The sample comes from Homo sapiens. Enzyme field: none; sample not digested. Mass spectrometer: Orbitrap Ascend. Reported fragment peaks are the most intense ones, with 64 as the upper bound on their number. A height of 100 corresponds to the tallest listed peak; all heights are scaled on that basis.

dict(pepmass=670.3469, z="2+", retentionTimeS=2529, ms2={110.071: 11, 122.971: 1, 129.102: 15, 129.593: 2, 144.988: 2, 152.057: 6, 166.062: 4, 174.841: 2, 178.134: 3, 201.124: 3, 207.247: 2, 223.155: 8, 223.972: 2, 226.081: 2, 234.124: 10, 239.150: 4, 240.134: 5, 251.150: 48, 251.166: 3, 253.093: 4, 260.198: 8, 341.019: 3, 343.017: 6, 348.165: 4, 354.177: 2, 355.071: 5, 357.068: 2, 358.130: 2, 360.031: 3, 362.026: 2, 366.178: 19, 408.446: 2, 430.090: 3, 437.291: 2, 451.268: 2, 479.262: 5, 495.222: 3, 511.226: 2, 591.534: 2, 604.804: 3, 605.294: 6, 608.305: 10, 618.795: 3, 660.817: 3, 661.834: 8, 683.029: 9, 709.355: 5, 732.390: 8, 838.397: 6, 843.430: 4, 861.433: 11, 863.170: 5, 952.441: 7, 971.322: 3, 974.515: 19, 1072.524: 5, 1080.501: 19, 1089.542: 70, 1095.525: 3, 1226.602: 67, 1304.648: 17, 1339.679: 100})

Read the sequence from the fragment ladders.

Precursor at m/z 670.3469 and 2+, hence neutral mass 1338.679 Da.

From a start of water plus a proton (19.018), the y ions read from the C-terminal end:
y2 260.198: +241.180 = maybe K + L/I; order not shown
y ion 732.390: +472.192 = a stretch that the mass alone does not identify
y ion 861.433: +129.043 = E
y ion 974.515: +113.082 = L/I
y ion 1089.542: +115.027 = D
y ion 1226.602: +137.060 = H
Gap between the last y ion and the whole peptide (MH+): 113.08 = L/I

b series (read from the N-terminus; start 1.007, a proton):
b2 251.150: +250.143 = maybe H + L/I; order not shown
b3 366.178: +115.028 = D
b4 479.262: +113.084 = L/I
b5 608.305: +129.043 = E
b6 709.355: +101.050 = T
b7 838.397: +129.042 = E
b8 952.441: +114.044 = N
b9 1080.501: +128.060 = Q
Going from the last b ion to the whole peptide (MH+ minus water): 241.17 = maybe K + L/I; order not shown

Putting the steps together: LHDLETENQ[241.180 Da]. This is not a full sequence. L stands for leucine or isoleucine, which have the same mass.

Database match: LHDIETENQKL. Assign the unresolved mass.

The gap of 241.180 is KL, calculated 241.179.
The peptide's calculated mass is 1338.678 Da.

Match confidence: 99%
Matched peaks:
110.071	imm(H)
223.155	a2+
251.150	b2+
253.093	int(HD)
260.198	y2+
348.165	b3-H2O+
366.178	b3+
451.268	a4+
479.262	b4+
495.222	int(HDIE)
604.804	b10++
605.294	y10-NH3++
608.305	b5+
661.834	precursor-NH3++
709.355	b6+
732.390	y6+
838.397	b7+
861.433	y7+
952.441	b8+
974.515	y8+
1072.524	y9-NH3+
1080.501	b9+
1089.542	y9+
1226.602	y10+
1339.679	precursor+